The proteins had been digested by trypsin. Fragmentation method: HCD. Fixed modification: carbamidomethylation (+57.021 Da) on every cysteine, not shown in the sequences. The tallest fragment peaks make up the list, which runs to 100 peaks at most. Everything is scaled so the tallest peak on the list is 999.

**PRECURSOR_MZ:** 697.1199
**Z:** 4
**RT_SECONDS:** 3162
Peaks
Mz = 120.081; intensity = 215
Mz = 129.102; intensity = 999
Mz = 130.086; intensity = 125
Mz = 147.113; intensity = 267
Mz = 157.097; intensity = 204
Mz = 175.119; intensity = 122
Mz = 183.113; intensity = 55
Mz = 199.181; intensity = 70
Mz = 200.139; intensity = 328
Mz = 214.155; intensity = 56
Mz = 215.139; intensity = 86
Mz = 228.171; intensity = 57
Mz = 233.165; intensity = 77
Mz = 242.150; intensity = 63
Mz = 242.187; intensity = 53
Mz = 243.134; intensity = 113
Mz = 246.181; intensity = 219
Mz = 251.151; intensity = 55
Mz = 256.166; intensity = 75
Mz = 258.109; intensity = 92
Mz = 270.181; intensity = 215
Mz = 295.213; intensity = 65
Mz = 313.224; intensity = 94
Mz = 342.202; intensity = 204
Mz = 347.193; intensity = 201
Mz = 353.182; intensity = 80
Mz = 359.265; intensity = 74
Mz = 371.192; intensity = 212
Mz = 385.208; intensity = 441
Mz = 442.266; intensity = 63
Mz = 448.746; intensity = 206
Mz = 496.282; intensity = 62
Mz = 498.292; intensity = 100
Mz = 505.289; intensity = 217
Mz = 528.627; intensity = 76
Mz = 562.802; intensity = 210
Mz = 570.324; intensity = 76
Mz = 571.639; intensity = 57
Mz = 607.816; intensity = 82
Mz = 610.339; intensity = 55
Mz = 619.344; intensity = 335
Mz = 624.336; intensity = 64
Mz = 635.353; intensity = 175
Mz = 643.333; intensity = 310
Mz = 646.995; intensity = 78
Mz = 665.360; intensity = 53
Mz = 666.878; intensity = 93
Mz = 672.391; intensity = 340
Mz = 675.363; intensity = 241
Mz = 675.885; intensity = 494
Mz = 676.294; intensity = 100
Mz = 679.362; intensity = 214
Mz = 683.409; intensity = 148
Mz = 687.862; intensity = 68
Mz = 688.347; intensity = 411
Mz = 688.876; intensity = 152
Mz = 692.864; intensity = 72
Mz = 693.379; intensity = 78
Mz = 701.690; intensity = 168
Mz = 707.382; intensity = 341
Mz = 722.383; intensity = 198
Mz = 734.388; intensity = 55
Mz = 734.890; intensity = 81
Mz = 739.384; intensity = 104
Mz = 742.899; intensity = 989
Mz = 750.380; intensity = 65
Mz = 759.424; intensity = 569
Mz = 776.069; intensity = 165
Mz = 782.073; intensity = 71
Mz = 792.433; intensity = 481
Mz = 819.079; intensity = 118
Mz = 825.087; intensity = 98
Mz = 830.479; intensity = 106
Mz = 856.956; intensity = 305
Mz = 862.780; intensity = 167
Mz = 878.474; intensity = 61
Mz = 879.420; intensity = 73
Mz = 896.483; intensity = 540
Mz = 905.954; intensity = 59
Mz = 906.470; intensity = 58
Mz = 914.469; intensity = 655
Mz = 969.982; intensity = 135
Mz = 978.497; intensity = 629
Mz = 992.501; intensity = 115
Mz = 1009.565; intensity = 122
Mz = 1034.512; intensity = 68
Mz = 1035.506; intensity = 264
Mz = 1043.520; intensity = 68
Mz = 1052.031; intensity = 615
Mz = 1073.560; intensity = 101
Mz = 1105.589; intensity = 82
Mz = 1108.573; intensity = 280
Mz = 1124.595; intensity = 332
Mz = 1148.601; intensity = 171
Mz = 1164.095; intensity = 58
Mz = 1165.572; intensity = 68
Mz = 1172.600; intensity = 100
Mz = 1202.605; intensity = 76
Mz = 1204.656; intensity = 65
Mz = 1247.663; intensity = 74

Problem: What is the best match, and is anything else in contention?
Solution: AKLEQLFQDEVAKAQQLREEQQR
Certainty: secure

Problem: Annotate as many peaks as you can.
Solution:
Imm-F: 120.08
y(1): 175.12
b(2)-NH3: 183.11
b(2): 200.14
internal-QL-CO: 214.16
internal-LE-CO: 215.14
internal-QL: 242.15
internal-KL: 242.19
internal-LE: 243.13
internal-EQ: 258.11
b(3)-H2O: 295.21
b(3): 313.22
internal-LEQ-H2O: 353.18
internal-LEQ: 371.19
b(4): 442.27
y(13)^3: 528.63
b(5): 570.32
y(14)^3: 571.64
y(9)^2: 607.82
y(10)^2: 643.33
y(22)^4: 679.36
b(6): 683.41
precursor-NH3^4: 692.86
y(17)^3: 701.69
y(11)^2: 707.38
y(12)-NH3^2: 734.39
y(12)-NH3^2+i: 734.89
y(18)^3: 739.38
y(12)^2: 742.90
y(19)^3: 782.07
y(13)^2: 792.43
y(20)^3: 825.09
b(7): 830.48
y(14)^2: 856.96
y(21)^3: 862.78
y(16)-NH3^2: 969.98
y(16)^2: 978.50
y(17)-NH3^2: 1043.52
y(17)^2: 1052.03
b(9): 1073.56
y(18)^2: 1108.57
y(19)-NH3^2: 1164.10
y(19)^2: 1172.60
b(10): 1202.61